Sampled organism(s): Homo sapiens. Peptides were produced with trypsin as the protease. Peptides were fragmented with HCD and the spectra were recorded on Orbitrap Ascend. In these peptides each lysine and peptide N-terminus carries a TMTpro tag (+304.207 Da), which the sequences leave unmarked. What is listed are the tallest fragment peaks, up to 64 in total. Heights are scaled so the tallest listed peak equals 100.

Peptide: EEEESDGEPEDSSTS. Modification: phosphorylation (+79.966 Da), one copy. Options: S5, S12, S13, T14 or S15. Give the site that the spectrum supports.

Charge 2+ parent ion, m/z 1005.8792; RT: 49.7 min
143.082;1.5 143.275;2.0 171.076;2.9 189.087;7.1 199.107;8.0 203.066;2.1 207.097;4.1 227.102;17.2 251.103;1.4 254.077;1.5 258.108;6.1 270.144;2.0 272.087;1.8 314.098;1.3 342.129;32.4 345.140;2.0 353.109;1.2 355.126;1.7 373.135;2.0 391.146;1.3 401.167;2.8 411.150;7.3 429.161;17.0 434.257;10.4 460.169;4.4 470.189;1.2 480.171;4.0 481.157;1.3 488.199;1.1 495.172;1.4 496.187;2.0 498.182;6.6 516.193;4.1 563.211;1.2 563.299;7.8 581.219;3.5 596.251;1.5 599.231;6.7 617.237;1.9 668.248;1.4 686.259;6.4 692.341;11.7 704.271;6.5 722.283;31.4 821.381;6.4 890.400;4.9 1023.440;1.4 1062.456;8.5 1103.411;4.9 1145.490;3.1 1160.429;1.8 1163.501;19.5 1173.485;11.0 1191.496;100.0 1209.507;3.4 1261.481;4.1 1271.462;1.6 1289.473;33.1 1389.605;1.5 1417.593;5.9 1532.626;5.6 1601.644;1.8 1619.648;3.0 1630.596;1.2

Looking at y(7) at 722.283, b(6) at 1103.411 and b(8) at 1289.473, the match is with S5, not with S12. S5 accounts for y(7) at 722.283, b(6) at 1103.411 and b(8) at 1289.473, which S13 cannot do. S5, not T14, is consistent with y(7) at 722.283, b(6) at 1103.411 and b(8) at 1289.473. So it is S5: EEEES(ph)DGEPEDSSTS.

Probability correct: 0.99
Ions assigned: y(2)-H2O = 189.087; int. EP-CO = 199.107; int. DS = 203.066; y(2) = 207.097; int. EP = 227.102; int. PED = 342.129; int. DSST = 391.146; int. PEDS = 429.161; b(1) = 434.257; y(5) = 496.187; int. PEDSS = 516.193; b(2) = 563.299; int. PEDSST = 617.237; b(3) = 692.341; y(7)-H2O = 704.271; y(7) = 722.283; b(4) = 821.381; b(5)-H3PO4 = 890.400; b(7)-H3PO4 = 1062.456; b(6) = 1103.411; b(7) = 1160.429; b(8)-H3PO4 = 1191.496; a(8) = 1261.481; b(8)-H2O = 1271.462; b(8) = 1289.473; b(10)-H3PO4 = 1417.593; b(11)-H3PO4 = 1532.626; b(12)-H3PO4 = 1619.648; b(11) = 1630.596